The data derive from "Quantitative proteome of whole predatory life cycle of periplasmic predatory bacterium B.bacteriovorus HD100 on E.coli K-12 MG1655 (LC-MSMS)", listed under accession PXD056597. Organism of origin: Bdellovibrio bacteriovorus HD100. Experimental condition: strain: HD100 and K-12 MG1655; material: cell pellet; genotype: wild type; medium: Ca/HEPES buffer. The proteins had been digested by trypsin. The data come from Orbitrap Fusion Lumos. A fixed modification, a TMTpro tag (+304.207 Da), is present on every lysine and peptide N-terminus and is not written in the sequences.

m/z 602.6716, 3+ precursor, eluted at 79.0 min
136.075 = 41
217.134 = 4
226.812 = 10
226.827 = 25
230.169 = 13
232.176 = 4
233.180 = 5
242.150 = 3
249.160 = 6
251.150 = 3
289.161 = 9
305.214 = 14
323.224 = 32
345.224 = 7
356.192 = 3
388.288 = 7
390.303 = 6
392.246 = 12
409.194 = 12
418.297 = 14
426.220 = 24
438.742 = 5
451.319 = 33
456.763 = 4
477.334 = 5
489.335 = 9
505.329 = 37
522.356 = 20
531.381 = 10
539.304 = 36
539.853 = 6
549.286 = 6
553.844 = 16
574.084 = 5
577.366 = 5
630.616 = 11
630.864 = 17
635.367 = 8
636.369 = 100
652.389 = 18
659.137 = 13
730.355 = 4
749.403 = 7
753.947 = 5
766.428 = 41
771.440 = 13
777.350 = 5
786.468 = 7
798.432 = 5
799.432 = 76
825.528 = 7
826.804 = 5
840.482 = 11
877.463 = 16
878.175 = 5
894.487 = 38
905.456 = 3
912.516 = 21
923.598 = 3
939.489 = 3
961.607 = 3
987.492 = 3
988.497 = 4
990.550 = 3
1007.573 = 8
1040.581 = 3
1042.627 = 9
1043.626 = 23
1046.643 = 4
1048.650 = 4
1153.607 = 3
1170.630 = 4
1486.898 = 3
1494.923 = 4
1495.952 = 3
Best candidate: SLMYIQNIIHNR
Posterior probability: 0.99
Elemental formula: C74[13C]7H133N21[15N]2O21S
Precursor mass error: -0.7 ppm
Cleavages seen: 10 of 11
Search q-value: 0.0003
Order not fixed by the main ion series: N11-R12
Interpreted peaks: 289.161 -> y2 +NR, 426.220 -> y3 +H, 539.304 -> y4 +I, 652.389 -> y5 +I, 766.428 -> y6 +N, 894.487 -> y7 +Q, 1007.573 -> y8 +I, 1170.630 -> y9 +Y, 392.246 -> b1 +S, 505.329 -> b2 +L, 636.369 -> b3 +M, 799.432 -> b4 +Y, 912.516 -> b5 +I, 1040.581 -> b6 +Q, 409.194 -> y3-NH3, 749.403 -> y6-NH3, 877.463 -> y7-NH3, 990.550 -> y8-NH3, 1153.607 -> y9-NH3, 477.334 -> a2, 771.440 -> a4, 242.150 -> int IQ, 251.150 -> int IH, 356.192 -> int IQN, 136.075 -> immonium Y, 305.214 -> cleaved tag